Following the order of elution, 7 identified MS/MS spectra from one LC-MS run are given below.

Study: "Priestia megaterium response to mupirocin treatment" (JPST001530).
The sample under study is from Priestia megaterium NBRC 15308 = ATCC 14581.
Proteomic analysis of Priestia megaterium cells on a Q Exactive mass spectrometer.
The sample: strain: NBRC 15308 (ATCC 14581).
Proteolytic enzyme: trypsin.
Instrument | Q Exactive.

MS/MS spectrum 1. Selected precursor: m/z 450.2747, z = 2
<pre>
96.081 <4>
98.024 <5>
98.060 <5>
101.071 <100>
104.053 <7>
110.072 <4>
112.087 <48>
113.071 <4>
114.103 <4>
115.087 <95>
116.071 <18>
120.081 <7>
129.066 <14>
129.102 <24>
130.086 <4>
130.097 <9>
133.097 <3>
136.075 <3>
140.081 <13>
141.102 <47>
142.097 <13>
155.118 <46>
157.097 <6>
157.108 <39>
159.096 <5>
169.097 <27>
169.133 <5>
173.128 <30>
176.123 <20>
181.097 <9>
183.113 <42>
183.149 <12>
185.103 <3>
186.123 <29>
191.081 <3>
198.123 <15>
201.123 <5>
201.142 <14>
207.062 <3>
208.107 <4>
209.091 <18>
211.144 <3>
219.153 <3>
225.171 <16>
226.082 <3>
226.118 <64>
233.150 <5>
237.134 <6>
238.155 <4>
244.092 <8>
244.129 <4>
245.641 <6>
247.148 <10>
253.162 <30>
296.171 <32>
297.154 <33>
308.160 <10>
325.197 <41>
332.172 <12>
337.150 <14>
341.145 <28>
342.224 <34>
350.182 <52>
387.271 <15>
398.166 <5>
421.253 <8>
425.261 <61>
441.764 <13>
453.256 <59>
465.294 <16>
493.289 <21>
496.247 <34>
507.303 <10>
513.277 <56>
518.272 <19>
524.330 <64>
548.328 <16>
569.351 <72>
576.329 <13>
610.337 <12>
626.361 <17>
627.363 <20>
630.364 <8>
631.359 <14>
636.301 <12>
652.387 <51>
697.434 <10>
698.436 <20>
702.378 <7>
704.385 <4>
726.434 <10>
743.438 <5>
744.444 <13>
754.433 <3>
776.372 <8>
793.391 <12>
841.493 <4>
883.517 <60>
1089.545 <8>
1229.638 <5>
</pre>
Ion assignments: 387.27 = y3, 743.44 = y6, 513.28 = b4, 626.36 = b5, 157.11 = y1-H2O, 253.16 = b2-NH3, 496.25 = b4-NH3, 441.76 = precursor-NH3++, 112.09 = imm. R-NH3
Putative peptide: RINEIVR
How sure: highly likely, 90%
Modifications: none; Precursor error: -0.0 ppm; Cleavages seen: 3 of 6; Observed mass: 898.535 Da

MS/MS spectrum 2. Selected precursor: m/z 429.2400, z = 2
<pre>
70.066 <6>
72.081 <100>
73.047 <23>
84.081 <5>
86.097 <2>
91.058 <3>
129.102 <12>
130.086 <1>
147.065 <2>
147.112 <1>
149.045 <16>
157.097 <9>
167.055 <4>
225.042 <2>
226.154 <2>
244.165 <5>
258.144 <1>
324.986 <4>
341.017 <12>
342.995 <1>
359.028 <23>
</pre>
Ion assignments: 147.11 = y1, 244.17 = y2, 157.10 = b2, 130.09 = y1-NH3, 226.15 = y2-H2O, 129.10 = a2, 70.07 = imm. P, 72.08 = imm. V, 84.08 = imm. K-NH3, 86.10 = imm. L/I
Putative peptide: VGDTIQPK
How sure: highly likely, 90%
Modifications: none; Precursor error: +0.0 ppm; Cleavages seen: 3 of 7; Observed mass: 856.465 Da

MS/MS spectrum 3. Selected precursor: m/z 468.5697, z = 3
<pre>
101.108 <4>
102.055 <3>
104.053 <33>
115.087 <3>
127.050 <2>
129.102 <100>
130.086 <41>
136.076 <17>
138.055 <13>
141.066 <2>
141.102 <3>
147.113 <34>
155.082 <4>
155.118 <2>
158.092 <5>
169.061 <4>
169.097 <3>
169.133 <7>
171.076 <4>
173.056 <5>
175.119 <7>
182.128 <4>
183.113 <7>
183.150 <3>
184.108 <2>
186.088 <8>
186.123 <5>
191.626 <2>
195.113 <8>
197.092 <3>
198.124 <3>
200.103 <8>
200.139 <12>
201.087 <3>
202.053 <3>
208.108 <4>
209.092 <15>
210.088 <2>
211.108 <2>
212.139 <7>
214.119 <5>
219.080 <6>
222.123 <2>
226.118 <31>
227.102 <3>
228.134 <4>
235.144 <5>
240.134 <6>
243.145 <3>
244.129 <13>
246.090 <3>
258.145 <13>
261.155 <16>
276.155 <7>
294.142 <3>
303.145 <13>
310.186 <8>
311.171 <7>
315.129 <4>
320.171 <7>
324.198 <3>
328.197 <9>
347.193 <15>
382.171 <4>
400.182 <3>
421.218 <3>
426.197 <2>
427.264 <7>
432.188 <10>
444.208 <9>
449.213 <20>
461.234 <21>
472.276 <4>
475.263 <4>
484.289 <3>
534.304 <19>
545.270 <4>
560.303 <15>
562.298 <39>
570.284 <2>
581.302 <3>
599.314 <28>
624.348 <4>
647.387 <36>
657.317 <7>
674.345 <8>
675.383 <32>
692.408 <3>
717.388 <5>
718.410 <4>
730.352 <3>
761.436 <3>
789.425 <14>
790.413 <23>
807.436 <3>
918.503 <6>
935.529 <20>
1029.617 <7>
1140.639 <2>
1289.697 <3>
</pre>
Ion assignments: 147.11 = y1, 276.16 = y2, 347.19 = y3, 461.23 = y4, 560.30 = y5, 674.35 = y6, 200.14 = b2, 328.20 = b3, 427.26 = b4, 484.29 = b5, 599.31 = b6, 730.35 = b7, 129.10 = y1-H2O, 130.09 = y1-NH3, 258.15 = y2-H2O, 444.21 = y4-NH3, 657.32 = y6-NH3, 182.13 = b2-H2O, 183.11 = b2-NH3, 310.19 = b3-H2O, 311.17 = b3-NH3, 581.30 = b6-H2O, 101.11 = a1, 315.13 = int(NAE), 400.18 = int(QVGD), 102.06 = imm. E, 104.05 = imm. M
Putative peptide: KAQVGDMNVNAEK
How sure: almost certain, 99%
Modifications: none; Precursor error: -0.1 ppm; Cleavages seen: 11 of 12; Observed mass: 1402.687 Da

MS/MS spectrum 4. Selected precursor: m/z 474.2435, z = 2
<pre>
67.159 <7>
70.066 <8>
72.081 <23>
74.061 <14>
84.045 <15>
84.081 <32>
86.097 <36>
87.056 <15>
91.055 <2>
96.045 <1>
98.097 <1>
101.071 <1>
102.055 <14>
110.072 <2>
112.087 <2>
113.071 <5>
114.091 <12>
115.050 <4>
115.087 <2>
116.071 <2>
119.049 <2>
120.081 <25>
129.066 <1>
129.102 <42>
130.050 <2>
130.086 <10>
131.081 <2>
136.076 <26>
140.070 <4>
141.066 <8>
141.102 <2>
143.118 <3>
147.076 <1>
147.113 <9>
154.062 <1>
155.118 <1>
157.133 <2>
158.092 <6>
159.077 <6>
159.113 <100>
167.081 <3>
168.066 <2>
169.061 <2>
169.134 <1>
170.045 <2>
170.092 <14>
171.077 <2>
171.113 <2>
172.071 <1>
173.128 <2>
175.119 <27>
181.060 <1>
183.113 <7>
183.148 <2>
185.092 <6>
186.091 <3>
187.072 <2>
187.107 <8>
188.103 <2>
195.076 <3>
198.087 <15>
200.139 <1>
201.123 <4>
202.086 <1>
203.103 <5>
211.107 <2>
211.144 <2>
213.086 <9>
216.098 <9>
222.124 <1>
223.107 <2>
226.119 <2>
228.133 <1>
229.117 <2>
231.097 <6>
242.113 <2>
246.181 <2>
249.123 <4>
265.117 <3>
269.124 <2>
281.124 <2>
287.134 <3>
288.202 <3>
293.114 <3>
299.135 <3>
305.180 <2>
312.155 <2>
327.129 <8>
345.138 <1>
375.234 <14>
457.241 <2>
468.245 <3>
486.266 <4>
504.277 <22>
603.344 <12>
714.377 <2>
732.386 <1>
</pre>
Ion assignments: 175.12 = y1, 288.20 = y2, 375.23 = y3, 504.28 = y4, 603.34 = y5, 732.39 = y6, 115.05 = b2, 216.10 = b3, 345.14 = b4, 158.09 = y1-NH3, 486.27 = y4-H2O, 714.38 = y6-H2O, 198.09 = b3-H2O, 327.13 = b4-H2O, 87.06 = a2, 188.10 = a3, 72.08 = imm. V, 74.06 = imm. T, 84.05 = imm. E-H2O, 86.10 = imm. L/I, 102.06 = imm. E, 112.09 = imm. R-NH3
Putative peptide: GGTEVESLR
How sure: almost certain, 99%
Modifications: none; Precursor error: +0.5 ppm; Cleavages seen: 7 of 8; Observed mass: 946.472 Da

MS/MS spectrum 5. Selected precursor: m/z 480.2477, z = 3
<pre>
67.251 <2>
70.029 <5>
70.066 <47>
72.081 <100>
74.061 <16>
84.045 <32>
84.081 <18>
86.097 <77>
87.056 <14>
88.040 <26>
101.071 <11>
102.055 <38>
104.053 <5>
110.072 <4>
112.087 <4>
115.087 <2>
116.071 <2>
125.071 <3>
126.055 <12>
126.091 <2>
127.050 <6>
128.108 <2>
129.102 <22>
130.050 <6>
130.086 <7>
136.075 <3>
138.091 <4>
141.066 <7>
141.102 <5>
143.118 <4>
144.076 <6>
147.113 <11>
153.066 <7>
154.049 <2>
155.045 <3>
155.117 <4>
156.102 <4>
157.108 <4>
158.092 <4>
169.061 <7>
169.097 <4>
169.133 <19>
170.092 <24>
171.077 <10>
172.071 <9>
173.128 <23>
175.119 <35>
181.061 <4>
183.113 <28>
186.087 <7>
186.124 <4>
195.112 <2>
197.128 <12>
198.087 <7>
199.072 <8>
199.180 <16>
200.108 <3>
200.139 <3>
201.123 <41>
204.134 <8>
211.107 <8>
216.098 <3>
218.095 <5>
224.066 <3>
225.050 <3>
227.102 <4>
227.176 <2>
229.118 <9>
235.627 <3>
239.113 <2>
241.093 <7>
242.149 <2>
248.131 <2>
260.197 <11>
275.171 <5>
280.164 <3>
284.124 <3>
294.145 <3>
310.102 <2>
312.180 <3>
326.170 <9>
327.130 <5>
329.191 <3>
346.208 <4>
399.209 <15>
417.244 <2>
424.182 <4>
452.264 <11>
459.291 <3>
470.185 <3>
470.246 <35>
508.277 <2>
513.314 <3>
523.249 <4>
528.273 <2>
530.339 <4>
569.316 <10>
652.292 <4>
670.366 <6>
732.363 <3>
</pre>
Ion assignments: 175.12 = y1, 312.18 = y2, 399.21 = y3, 200.11 = y3++, 470.25 = y4, 235.63 = y4++, 569.32 = y5, 670.37 = y6, 216.10 = b2, 157.11 = y1-H2O, 158.09 = y1-NH3, 198.09 = b2-H2O, 199.07 = b2-NH3, 327.13 = b3-H2O, 424.18 = b4-H2O, 523.25 = b5-H2O, 652.29 = b6-H2O, 101.07 = a1, 326.17 = int(EPV), 70.07 = imm. P, 72.08 = imm. V, 74.06 = imm. T, 84.05 = imm. E-H2O, 102.06 = imm. E, 110.07 = imm. H, 112.09 = imm. R-NH3
Putative peptide: QSEPVEVTVASHR
How sure: almost certain, 99%
Modifications: none; Precursor error: +0.0 ppm; Cleavages seen: 7 of 12; Observed mass: 1437.721 Da

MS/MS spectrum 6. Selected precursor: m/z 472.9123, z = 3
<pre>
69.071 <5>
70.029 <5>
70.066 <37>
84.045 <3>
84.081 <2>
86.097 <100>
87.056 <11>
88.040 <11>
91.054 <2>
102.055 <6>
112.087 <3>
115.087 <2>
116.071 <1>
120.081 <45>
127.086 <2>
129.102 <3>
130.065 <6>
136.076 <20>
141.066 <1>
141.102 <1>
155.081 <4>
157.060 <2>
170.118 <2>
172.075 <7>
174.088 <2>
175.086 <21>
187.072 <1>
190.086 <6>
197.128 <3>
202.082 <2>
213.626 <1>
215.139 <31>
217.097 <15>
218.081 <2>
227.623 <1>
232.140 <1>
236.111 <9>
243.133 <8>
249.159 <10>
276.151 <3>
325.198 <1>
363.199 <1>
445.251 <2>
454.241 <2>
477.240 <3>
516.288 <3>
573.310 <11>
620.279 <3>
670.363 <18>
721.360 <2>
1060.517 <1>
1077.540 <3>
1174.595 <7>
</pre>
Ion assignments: 363.20 = y3, 477.24 = y4, 721.36 = y6, 1077.54 = y9, 1174.60 = y10, 243.13 = b2, 1060.52 = y9-NH3, 215.14 = a2, 325.20 = int(PAR), 454.24 = int(EPAR), 70.07 = imm. P, 84.05 = imm. E-H2O, 86.10 = imm. L/I, 87.06 = imm. N, 102.06 = imm. E, 112.09 = imm. R-NH3, 120.08 = imm. F
Putative peptide: IEPAREPFNTSR
How sure: highly likely, 90%
Modifications: none; Precursor error: -0.5 ppm; Cleavages seen: 5 of 11; Observed mass: 1415.715 Da

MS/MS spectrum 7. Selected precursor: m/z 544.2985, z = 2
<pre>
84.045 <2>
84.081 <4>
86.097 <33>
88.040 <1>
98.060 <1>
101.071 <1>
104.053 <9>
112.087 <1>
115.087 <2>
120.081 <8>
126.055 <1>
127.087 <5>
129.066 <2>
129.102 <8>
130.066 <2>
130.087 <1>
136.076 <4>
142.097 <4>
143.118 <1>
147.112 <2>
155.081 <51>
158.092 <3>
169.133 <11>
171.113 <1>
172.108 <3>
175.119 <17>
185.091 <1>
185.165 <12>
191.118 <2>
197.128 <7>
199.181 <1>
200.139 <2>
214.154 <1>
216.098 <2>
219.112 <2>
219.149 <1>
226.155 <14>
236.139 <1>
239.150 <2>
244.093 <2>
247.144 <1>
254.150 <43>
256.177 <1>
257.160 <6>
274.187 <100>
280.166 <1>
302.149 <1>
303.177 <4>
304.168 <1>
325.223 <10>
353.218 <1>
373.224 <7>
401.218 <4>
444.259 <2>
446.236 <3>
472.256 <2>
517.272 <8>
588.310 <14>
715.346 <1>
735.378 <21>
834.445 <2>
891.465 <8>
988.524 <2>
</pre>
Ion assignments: 175.12 = y1, 274.19 = y2, 446.24 = y4, 517.27 = y5, 588.31 = y6, 735.38 = y7, 834.45 = y8, 891.47 = y9, 988.52 = y10, 197.13 = b2, 254.15 = b3, 353.22 = b4, 158.09 = y1-NH3, 256.18 = y2-H2O, 257.16 = y2-NH3, 236.14 = b3-H2O, 169.13 = a2, 226.16 = a3, 325.22 = a4, 101.07 = int(AG-CO), 127.09 = int(PG-CO), 129.07 = int(AG), 155.08 = int(PG), 191.12 = int(FA-CO), 219.11 = int(FA), 219.15 = int(VF-CO), 244.09 = int(AGD), 247.14 = int(VF), 304.17 = int(GVF), 401.22 = int(PGVF), 472.26 = int(PGVFA), 88.04 = imm. D, 112.09 = imm. R-NH3, 120.08 = imm. F
Putative peptide: VPGVFAAGDVR
How sure: almost certain, 99%
Modifications: none; Precursor error: +0.2 ppm; Cleavages seen: 9 of 10; Observed mass: 1086.582 Da